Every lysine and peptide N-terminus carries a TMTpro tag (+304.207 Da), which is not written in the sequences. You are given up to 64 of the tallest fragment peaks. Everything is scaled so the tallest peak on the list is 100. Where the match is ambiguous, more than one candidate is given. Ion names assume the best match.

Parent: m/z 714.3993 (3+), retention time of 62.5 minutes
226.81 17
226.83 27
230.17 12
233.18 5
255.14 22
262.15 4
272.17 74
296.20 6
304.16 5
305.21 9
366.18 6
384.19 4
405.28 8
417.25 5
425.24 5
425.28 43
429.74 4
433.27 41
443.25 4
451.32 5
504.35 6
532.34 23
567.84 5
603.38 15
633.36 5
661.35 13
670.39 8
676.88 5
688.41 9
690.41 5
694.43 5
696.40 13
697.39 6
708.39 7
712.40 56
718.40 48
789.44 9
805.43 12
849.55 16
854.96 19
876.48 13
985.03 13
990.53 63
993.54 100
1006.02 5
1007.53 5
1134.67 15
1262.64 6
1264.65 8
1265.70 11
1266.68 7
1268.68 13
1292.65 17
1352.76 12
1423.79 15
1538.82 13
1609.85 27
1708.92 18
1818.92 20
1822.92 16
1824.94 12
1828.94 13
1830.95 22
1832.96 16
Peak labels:
- 304.16: y2
- 305.21: cleaved tag
- 405.28: a1
- 417.25: y3
- 425.28: y4^2+
- 433.27: b1
- 504.35: a2
- 532.34: b2
- 567.84: y7^2+
- 603.38: b3
- 633.36: y8^2+
- 676.88: y9^2+
- 690.41: a4
- 708.39: parent-H2O^3+
- 712.40: y10^2+
- 718.40: b4
- 789.44: b5
- 805.43: y12^2+
- 849.55: y4
- 854.96: y13^2+
- 876.48: b6
- 1264.65: a10
- 1292.65: b10
- 1352.76: y9
- 1423.79: y10
- 1538.82: y11
- 1609.85: y12
- 1708.92: y13
Interpretation: QVADASMGLDKIER (prob. 0.99)
Theoretical neutral mass: 2140.1807 Da | Precursor mass error: -2.2 ppm | Explained intensity: 44% | Bonds covered: 10 of 13 | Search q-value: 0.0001 | From protein: Acriflavin resistance protein (acrD, Q6MP63) | Location: 264-277 | Taxon: Bdellovibrio bacteriovorus | Measured neutral mass: 2140.176 Da | Stretches of unproven order: G8-D10, E13-R14

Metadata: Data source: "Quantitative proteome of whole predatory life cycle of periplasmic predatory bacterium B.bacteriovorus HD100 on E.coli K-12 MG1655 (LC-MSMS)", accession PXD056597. The sample derives from Bdellovibrio bacteriovorus HD100. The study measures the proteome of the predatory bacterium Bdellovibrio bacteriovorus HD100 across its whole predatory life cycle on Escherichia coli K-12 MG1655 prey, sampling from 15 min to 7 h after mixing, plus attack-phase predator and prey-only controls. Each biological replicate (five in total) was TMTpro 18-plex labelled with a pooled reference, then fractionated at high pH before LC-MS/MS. Proteins were subjected to digestion with trypsin. Instrument for these spectra: Orbitrap Fusion Lumos.